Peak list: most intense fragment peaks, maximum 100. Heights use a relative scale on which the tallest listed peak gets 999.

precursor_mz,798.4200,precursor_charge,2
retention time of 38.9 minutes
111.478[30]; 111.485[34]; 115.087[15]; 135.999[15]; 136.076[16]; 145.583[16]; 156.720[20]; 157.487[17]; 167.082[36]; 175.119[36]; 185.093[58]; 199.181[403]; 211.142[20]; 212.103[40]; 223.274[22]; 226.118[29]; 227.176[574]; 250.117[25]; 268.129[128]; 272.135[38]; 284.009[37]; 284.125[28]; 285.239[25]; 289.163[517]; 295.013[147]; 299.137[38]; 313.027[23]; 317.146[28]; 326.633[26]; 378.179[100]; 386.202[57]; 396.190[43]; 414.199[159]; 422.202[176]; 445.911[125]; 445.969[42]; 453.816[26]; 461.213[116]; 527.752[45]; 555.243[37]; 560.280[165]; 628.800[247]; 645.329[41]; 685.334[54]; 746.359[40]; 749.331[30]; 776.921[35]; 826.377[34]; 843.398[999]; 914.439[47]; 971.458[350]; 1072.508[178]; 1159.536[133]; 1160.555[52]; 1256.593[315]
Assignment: LLLPSTGAPGEVGDNR
P(correct): 0.90
Modifications: none
Theoretical neutral mass: 1594.8315 Da
Share of listed intensity explained: 79%
Protein match: Fibroleukin (FGL2, Q14314)
Protein positions: 114-129
Neutral mass: 1594.825 Da
Labelled peaks: 175.119 y1+; 289.163 y2+; 461.213 y4+; 560.280 y5+; 843.398 y8+; 422.202 y8++; 914.439 y9+; 971.458 y10+; 1072.508 y11+; 1159.536 y12+; 1256.593 y13+; 628.800 y13++; 685.334 y14++; 227.176 b2+; 272.135 y2-NH3+; 826.377 y8-NH3+; 527.752 y11-H2O++; 199.181 a2+; 167.082 int(PS-H2O); 185.093 int(PS); 226.118 int(GAP); 284.125 int(PGE); 317.146 int(STGA); 414.199 int(PSTGA); 555.243 int(PGEVGD)

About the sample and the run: organism=Homo sapiens. Dissociation method: HCD.